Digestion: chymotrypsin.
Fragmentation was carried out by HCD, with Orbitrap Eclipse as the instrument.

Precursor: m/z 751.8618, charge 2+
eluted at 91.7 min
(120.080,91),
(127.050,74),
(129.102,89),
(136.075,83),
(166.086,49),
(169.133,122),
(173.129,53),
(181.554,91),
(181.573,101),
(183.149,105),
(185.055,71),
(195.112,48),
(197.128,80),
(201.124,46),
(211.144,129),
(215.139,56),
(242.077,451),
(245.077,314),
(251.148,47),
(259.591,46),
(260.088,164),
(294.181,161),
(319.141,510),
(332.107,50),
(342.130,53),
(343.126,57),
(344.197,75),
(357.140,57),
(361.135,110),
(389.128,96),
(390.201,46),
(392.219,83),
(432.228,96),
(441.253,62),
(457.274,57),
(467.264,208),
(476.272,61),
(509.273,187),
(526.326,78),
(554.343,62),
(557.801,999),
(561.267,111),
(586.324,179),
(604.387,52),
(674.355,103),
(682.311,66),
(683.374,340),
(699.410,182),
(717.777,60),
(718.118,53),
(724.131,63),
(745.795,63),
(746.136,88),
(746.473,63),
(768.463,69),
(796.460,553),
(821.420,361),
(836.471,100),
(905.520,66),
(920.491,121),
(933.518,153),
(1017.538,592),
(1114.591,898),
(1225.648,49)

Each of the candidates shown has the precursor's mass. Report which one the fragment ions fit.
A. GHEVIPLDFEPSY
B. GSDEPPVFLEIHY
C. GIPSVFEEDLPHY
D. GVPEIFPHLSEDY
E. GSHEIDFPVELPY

Candidate B.

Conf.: high
What each peak is: 120.080 immonium F | 127.050 b2-H2O | 136.075 immonium Y | 169.133 PV-CO internal | 195.112 PP internal | 197.128 PV internal | 242.077 b3-H2O | 245.077 DE internal | 251.148 IH internal | 260.088 b3 | 294.181 PPV internal | 319.141 y2 | 332.107 SDE internal | 342.130 DEP internal | 344.197 PVF internal | 361.135 a4 | 389.128 b4 | 390.201 FLE internal | 432.228 y3 | 441.253 PPVF internal | 509.273 y8(2+) | 557.801 y9(2+) | 561.267 y4 | 586.324 PVFLE internal | 674.355 y5 | 682.311 b7 | 683.374 PPVFLE internal | 699.410 PVFLEI internal | 821.420 y6 | 920.491 y7 | 1017.538 y8 | 1114.591 y9